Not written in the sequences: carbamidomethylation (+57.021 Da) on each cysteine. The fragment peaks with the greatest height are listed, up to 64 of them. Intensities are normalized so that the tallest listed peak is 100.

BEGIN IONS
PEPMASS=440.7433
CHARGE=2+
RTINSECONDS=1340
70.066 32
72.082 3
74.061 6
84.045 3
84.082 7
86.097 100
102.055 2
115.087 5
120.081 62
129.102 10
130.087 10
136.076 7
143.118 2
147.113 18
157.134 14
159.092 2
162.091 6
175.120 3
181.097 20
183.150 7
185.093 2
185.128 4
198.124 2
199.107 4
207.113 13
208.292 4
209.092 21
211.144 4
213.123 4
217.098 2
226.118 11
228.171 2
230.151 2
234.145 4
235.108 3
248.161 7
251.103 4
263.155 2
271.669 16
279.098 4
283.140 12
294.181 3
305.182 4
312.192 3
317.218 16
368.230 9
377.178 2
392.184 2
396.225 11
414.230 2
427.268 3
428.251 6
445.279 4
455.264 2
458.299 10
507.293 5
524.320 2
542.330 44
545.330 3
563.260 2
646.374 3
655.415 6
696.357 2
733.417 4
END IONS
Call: FSTSPLTK - 99%
Modified residues: none
Calculated mass: 879.4702 Da
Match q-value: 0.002
Order taken from the database: P5-L6
Fragment ions: imm P = 70.07, imm T = 74.06, imm K-NH3 = 84.08, imm L/I = 86.10, imm F = 120.08, y1-H2O = 129.10, y1-NH3 = 130.09, y1 = 147.11, int(PL-CO) = 183.15, int(SP) = 185.09, a2 = 207.11, int(PL) = 211.14, b2-H2O = 217.10, y2-H2O = 230.15, b2 = 235.11, y2 = 248.16, int(PLT-H2O) = 294.18, int(PLT) = 312.19, y4 = 458.30, y5 = 545.33, y6 = 646.37, y7 = 733.42

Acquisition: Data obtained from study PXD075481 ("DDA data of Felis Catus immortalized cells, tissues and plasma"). The sample under study is from Felis catus. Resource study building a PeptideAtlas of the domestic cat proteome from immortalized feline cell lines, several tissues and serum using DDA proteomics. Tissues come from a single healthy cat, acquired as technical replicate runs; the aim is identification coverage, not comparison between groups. Experimental condition: material: brain tissue; health: healthy. Protease for the digest: trypsin. Fragment spectra were generated by HCD and measured on Q Exactive HF.